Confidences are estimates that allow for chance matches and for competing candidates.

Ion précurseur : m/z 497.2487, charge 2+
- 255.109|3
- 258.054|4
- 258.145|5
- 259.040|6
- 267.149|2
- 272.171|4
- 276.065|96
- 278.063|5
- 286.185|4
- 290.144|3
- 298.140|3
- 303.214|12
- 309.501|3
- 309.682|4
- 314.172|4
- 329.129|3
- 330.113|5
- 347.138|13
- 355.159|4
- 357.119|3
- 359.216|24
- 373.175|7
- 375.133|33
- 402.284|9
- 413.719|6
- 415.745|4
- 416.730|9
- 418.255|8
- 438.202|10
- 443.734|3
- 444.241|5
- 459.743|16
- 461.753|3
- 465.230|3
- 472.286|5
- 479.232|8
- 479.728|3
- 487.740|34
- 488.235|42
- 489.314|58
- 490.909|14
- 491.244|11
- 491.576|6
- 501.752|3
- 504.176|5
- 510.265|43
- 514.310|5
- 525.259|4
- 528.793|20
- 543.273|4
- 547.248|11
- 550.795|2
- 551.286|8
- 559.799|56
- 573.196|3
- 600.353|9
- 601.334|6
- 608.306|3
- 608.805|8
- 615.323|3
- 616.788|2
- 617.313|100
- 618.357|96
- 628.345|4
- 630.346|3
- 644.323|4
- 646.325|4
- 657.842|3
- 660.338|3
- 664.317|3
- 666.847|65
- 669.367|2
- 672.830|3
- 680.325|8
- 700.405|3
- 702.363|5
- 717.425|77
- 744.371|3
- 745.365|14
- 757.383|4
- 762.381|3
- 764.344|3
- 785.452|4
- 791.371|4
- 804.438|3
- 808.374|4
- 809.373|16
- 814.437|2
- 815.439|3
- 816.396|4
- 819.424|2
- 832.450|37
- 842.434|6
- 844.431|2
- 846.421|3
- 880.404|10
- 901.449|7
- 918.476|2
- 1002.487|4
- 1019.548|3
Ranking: {"LAEELGM(ox)SK": "90%"}
Modified residues: oxidation on M7
Chemical formula: C41H72N10O16S
Theoretical neutral mass: 992.4848 Da
Precursor error: -2.0 ppm
Bond coverage: 5 of 8
Residues the ladder does not order: G6-K9
Assignments: 809.373: y7, 880.404: y8, 438.202: y4, 551.286: y5, 680.325: y6, 314.172: b3, 791.371: y7-H2O
Probable second peptide in the scan: SAVDVTGVTQDSRR, 3+, precursor 497.59. Ions: 258.145: b3, 418.255: y3, 762.381: y6, 918.476: y8

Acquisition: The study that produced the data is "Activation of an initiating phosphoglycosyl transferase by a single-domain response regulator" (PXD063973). Organism(s): Myxococcus xanthus DK 1622. The enzyme used for digestion was trypsin. MS/MS on Orbitrap Exploris 480, fragmentation by HCD.